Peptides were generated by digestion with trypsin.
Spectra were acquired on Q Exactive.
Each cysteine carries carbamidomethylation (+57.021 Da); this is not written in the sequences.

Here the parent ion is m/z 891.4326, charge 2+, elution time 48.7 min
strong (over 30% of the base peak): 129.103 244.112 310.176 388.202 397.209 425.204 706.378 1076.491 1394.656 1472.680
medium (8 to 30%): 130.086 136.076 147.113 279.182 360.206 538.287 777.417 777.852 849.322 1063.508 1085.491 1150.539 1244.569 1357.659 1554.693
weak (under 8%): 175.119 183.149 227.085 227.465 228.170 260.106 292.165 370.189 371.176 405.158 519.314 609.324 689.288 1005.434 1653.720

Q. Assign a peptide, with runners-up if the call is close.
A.
1) KVCPFSGDNAPAIDYK - 0.99

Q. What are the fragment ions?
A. {"129.10": "y(1)-H2O", "130.09": "y(1)-NH3", "136.08": "imm(Y)", "147.11": "y(1)", "228.17": "b(2)", "260.11": "internal VC", "292.17": "y(2)-H2O", "310.18": "y(2)", "360.21": "a(3)", "370.19": "b(3)-H2O", "371.18": "b(3)-NH3", "388.20": "b(3)", "397.21": "internal PAID", "405.16": "internal CPF", "425.20": "y(3)", "538.29": "y(4)", "609.32": "y(5)", "706.38": "y(6)", "777.42": "y(7)", "777.85": "y(14)^2", "1063.51": "y(10)", "1076.49": "b(10)", "1150.54": "y(11)", "1244.57": "b(12)", "1357.66": "b(13)", "1394.66": "y(13)", "1472.68": "b(14)", "1554.69": "y(14)"}

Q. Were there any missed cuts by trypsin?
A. Missed cleavages: 1; C-terminal to K1.

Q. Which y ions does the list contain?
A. y1, y2, y3, y4, y5, y6, y7, y10, y11, y13 and y14.

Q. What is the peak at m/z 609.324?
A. m/z 609.324 is y(5): the last 5 residues (AIDYK), charge 1+.